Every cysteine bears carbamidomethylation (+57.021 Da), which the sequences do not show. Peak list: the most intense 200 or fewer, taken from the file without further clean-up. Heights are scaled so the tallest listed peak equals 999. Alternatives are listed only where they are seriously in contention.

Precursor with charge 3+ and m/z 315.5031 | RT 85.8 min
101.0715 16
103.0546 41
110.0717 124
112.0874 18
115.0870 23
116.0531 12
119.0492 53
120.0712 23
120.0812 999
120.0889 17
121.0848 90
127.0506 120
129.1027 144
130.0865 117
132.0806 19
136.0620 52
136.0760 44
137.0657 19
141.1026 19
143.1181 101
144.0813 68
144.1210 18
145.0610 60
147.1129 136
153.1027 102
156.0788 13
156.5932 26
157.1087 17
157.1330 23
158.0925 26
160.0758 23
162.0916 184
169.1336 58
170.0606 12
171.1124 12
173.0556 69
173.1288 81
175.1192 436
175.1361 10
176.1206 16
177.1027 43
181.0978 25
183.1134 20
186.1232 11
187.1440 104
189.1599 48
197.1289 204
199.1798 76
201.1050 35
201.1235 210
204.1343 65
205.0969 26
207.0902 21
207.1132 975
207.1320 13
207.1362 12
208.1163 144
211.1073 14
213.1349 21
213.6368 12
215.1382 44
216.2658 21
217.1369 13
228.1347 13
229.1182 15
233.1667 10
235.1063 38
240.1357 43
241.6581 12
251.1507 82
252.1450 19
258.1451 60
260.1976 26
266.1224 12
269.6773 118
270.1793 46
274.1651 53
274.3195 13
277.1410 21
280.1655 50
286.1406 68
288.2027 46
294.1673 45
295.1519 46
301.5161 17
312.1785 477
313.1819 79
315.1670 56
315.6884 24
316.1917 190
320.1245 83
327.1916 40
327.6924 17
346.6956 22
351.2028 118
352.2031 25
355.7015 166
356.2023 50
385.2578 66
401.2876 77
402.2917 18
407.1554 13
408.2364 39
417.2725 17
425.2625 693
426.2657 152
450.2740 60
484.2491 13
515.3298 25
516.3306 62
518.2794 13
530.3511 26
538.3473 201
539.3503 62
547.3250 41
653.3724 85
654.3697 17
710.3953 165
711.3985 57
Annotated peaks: 110.0717 (imm. H) | 112.0874 (imm. R-NH3) | 136.0760 (imm. Y) | 145.0610 (int(GD-CO)) | 156.5932 (y(2)^2+) | 157.1087 (y(1)-H2O) | 158.0925 (y(1)-NH3) | 173.0556 (int(GD)) | 175.1192 (y(1)) | 176.1206 (y(1) M+1) | 201.1235 (int(DL-CO)) | 207.1132 (a(2)) | 208.1163 (a(2) M+1) | 213.1349 (y(3)^2+) | 213.6368 (y(3)^2+ M+1) | 229.1182 (int(DL)) | 235.1063 (b(2)) | 251.1507 (int(LH)) | 269.6773 (y(4)^2+) | 270.1793 (y(4)^2+ M+1) | 286.1406 (int(GDL)) | 294.1673 (y(2)-H2O) | 295.1519 (y(2)-NH3) | 312.1785 (y(2)) | 313.1819 (y(2) M+1) | 327.1916 (y(5)^2+) | 327.6924 (y(5)^2+ M+1) | 346.6956 (y(6)-H2O^2+) | 355.7015 (y(6)^2+) | 356.2023 (y(6)^2+ M+1) | 407.1554 (b(4)) | 408.2364 (y(3)-NH3) | 425.2625 (y(3)) | 426.2657 (y(3) M+1) | 538.3473 (y(4)) | 539.3503 (y(4) M+1) | 653.3724 (y(5)) | 654.3697 (y(5) M+1) | 710.3953 (y(6)) | 711.3985 (y(6) M+1)
Peptide candidates:
#1 AYGDLLHR - 60%
#2 SFGDILHR - 30%
More than one sequence is compatible with the scan.

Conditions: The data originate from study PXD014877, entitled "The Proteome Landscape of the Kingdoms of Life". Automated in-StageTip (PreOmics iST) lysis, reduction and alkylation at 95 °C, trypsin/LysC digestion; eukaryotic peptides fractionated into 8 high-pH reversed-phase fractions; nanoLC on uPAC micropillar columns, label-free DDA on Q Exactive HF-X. Conditions of this sample: organism: Gallus gallus; fraction: high-pH fraction 7. The peptides come from proteins digested with trypsin. Ion dissociation was performed by HCD.